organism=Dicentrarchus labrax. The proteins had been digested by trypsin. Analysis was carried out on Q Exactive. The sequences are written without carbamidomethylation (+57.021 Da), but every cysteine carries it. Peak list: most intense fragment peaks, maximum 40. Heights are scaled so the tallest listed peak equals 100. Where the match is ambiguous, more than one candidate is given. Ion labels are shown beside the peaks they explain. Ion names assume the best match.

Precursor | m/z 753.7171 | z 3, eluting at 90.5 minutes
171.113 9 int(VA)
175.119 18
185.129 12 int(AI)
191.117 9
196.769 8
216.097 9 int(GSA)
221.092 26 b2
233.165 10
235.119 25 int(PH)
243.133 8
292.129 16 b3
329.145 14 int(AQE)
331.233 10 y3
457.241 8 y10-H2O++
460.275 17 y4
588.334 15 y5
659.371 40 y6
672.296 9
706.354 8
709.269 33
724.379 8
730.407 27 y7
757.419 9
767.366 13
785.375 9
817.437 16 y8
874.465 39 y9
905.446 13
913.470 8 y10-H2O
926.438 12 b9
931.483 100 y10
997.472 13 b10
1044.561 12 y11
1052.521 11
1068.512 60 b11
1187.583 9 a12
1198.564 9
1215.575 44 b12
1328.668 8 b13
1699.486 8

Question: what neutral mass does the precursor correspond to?
2258.129 Da, calculated as (m/z − 1.00728) × 3.

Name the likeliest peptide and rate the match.
YGAAEPHTVAAFLGGSAAQEAIK, 99%

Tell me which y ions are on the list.
y3, y4, y5, y6, y7, y8, y9, y10 and y11.